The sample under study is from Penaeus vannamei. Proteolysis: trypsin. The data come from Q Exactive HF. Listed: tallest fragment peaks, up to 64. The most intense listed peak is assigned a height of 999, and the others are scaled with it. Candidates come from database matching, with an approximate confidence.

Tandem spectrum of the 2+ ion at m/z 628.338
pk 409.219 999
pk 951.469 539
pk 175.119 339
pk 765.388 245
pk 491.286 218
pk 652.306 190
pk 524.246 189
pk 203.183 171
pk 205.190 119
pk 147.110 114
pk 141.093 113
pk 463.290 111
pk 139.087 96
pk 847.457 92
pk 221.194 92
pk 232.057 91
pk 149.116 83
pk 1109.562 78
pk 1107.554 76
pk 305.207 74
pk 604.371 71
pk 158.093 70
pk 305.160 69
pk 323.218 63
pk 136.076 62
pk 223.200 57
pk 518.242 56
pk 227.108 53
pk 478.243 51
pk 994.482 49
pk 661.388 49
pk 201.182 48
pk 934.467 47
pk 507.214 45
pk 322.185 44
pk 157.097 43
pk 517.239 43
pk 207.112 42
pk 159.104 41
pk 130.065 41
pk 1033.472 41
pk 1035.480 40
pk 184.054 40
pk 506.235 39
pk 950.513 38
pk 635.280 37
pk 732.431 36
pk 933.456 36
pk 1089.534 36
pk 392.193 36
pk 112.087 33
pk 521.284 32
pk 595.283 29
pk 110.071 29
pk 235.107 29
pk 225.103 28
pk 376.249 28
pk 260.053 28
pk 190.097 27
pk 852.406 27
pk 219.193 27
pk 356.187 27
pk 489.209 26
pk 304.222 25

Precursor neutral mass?
1254.661 Da, i.e. (m/z − 1.00728) × 2.

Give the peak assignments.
{"175.119": "y1 +R", "322.185": "y2 +F", "409.219": "y3 +S", "524.246": "y4 +N(deam)", "595.283": "y5 +A", "652.306": "y6 +G", "765.388": "y7 +L", "491.286": "b1 +(itraq8)-W", "604.371": "b2 +L", "661.388": "b3 +G", "732.431": "b4 +A", "847.457": "b5 +N(deam)", "158.093": "y1-NH3", "305.160": "y2-NH3", "392.193": "y3-NH3", "506.235": "y4-H2O", "507.214": "y4-NH3", "635.280": "y6-NH3", "463.290": "a1", "207.112": "internal SF-CO", "235.107": "internal SF", "112.087": "immonium R-NH3"}

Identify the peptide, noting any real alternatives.
(itraq8)-WLGAN(deam)SFR, probability 99%

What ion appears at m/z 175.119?
Ion y1 is the peak at m/z 175.119: the last residue (R), charge 1+.

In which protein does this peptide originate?
RNA-directed DNA polymerase (C7M84_000821, A0A423TVE1), residues 1487 to 1494 (not unique: other genes encoding it, 1).

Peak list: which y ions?
y1, y2, y3, y4, y5, y6 and y7.

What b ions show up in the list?
b1, b2, b3, b4 and b5.